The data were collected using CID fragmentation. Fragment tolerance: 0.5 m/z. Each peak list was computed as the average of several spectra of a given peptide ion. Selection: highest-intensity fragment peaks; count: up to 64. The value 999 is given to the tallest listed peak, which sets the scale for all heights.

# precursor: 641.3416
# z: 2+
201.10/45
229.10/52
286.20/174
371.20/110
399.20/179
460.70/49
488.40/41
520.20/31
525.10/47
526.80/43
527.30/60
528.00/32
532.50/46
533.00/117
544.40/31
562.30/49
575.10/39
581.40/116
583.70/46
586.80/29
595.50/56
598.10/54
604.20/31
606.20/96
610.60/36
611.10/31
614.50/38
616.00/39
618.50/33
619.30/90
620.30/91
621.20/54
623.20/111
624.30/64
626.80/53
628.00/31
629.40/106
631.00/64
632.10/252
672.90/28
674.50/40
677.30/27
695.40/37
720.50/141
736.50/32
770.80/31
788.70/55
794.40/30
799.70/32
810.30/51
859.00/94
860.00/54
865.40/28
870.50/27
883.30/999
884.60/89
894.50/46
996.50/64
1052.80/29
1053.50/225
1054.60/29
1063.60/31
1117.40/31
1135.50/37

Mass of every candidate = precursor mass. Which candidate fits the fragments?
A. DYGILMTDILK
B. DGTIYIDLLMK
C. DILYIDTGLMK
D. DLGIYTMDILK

Best fit: D
Ion matches (b and y): 6 for A, 3 for B, 6 for C and 14 for D.

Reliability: 99%
Peak labels: 201.10 (a2) | 229.10 (b2) | 286.20 (b3) | 371.20 (a4) | 399.20 (b4) | 488.40 (y4) | 527.30 (y9++) | 562.30 (b5) | 619.30 (y5) | 632.10 (p-H2O++) | 720.50 (y6) | 794.40 (b7) | 865.40 (y7-H2O) | 883.30 (y7) | 996.50 (y8) | 1053.50 (y9) | 1054.60 (y9 13C) | 1135.50 (b10)